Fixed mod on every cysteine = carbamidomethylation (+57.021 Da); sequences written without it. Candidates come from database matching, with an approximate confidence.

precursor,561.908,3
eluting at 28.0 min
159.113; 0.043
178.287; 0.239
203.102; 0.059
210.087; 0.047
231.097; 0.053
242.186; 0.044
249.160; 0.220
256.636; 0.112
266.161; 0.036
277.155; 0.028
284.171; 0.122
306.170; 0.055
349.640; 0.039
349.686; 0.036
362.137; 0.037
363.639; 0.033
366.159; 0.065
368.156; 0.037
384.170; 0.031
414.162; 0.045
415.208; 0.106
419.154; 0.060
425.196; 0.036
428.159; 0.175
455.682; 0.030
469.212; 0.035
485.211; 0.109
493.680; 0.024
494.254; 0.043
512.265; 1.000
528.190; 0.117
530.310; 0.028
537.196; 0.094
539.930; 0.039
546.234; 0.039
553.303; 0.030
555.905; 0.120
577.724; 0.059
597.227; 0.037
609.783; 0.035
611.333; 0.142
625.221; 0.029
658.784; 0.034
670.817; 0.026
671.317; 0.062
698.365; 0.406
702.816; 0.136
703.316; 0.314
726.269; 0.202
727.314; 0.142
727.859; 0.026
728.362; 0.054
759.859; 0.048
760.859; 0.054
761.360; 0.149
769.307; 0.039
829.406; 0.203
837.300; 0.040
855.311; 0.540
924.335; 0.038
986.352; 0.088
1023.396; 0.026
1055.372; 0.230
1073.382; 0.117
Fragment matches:
m/z 284.171: y2 +HK
m/z 415.208: y3 +M
m/z 512.265: y4 +P
m/z 256.636: y4^2
m/z 611.333: y5 +V
m/z 306.170: y5^2
m/z 698.365: y6 +S
m/z 349.686: y6^2
m/z 829.406: y7 +M
m/z 658.784: y11^2
m/z 727.314: y12^2 +H
m/z 485.211: y12^3
m/z 231.097: b2 +TE
m/z 368.156: b3 +H
m/z 597.227: b5 +DN
m/z 726.269: b6 +E
m/z 363.639: b6^2
m/z 855.311: b7 +E
m/z 428.159: b7^2
m/z 986.352: b8 +M
m/z 493.680: b8^2
m/z 1073.382: b9 +S
m/z 537.196: b9^2
m/z 769.307: b13^2
m/z 266.161: y2-18
m/z 494.254: y4-18
m/z 837.300: b7-18
m/z 419.154: b7-18^2
m/z 1055.372: b9-18
m/z 528.190: b9-18^2
m/z 577.724: b10-18^2
m/z 203.102: a2
m/z 555.905: precursor-18^3
m/z 366.159: internal PMH
Candidates, best first:
  TEHDNEEMSVPMHK (prob. 0.99)
Modified residues: none
Chemical formula: C68H106N20O26S2
Monoisotopic mass: 1682.7029 Da
Share of listed intensity explained: 70%
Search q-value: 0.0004
Observed mass: 1682.702 Da
Residues whose order the peaks leave open: T1-E2, D4-N5

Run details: The sample under study is from Escherichia coli. Experimental condition: fraction: peptide SEC fraction 11. Enzyme: trypsin. Acquired on Orbitrap Fusion Lumos.